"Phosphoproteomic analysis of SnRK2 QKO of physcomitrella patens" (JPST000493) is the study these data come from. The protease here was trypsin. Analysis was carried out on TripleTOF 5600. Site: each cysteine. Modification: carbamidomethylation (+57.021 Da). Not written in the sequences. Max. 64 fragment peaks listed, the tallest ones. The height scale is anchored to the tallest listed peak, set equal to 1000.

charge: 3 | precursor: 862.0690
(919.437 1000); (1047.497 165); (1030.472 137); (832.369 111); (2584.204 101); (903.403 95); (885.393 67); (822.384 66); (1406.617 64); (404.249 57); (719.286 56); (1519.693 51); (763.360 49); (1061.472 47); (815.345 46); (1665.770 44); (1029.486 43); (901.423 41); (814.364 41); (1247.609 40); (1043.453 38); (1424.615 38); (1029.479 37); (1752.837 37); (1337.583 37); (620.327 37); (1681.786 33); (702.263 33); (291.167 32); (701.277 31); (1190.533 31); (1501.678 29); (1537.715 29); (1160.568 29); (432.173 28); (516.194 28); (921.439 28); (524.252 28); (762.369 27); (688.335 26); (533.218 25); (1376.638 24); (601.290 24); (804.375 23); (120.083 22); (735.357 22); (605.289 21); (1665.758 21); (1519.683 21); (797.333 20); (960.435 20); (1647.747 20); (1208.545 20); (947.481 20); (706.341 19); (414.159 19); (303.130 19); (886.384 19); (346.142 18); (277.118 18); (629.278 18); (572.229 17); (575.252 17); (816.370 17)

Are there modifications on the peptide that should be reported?
No reportable modification.

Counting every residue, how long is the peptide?
Peptide length = 25 residues.

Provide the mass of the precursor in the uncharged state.
Neutral mass = 3 × (m/z − 1.00728) = 2583.185 Da.

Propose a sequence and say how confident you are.
SNTETGEIAGTFESIQPSDTDLGSK - 99%

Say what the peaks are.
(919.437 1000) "y9"; (1047.497 165) "y10"; (1030.472 137) "y10-NH3"; (832.369 111) "b8"; (2584.204 101) "precursor"; (903.403 95) "b9"; (885.393 67) "b9-H2O"; (822.384 66) "y8"; (1406.617 64) "b14-H2O"; (404.249 57) "y4"; (719.286 56) "b7"; (1519.693 51) "b15-H2O"; (763.360 49) "?"; (1061.472 47) "b11"; (815.345 46) "b8-NH3"; (1665.770 44) "?"; (1029.486 43) "y10-H2O"; (901.423 41) "y9-H2O"; (814.364 41) "b8-H2O"; (1247.609 40) "y12"; (1043.453 38) "b11-H2O"; (1424.615 38) "b14"; (1029.479 37) "?"; (1752.837 37) "y17"; (1337.583 37) "b13"; (620.327 37) "y6"; (1681.786 33) "y16"; (702.263 33) "b7-NH3"; (291.167 32) "y3"; (701.277 31) "b7-H2O"; (1190.533 31) "b12-H2O"; (1501.678 29) "?"; (1537.715 29) "b15"; (1160.568 29) "y11"; (432.173 28) "b4"; (516.194 28) "b5-NH3"; (921.439 28) "?"; (524.252 28) "y10++"; (762.369 27) "y14++"; (688.335 26) "?"; (533.218 25) "b5"; (1376.638 24) "y13"; (601.290 24) "?"; (804.375 23) "y8-H2O"; (120.083 22) "imm. F"; (735.357 22) "y7"; (605.289 21) "?"; (1665.758 21) "b16"; (1519.683 21) "?"; (797.333 20) "?"; (960.435 20) "b10"; (1647.747 20) "b16-H2O"; (1208.545 20) "b12"; (947.481 20) "?"; (706.341 19) "?"; (414.159 19) "b4-H2O"; (303.130 19) "b3"; (886.384 19) "b9-NH3"; (346.142 18) "?"; (277.118 18) "FE internal"; (629.278 18) "PSDTDL internal"; (572.229 17) "b6-H2O"; (575.252 17) "?"; (816.370 17) "?"

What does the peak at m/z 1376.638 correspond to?
The ion y13 accounts for m/z 1376.638: the last 13 residues (ESIQPSDTDLGSK), charge 1+.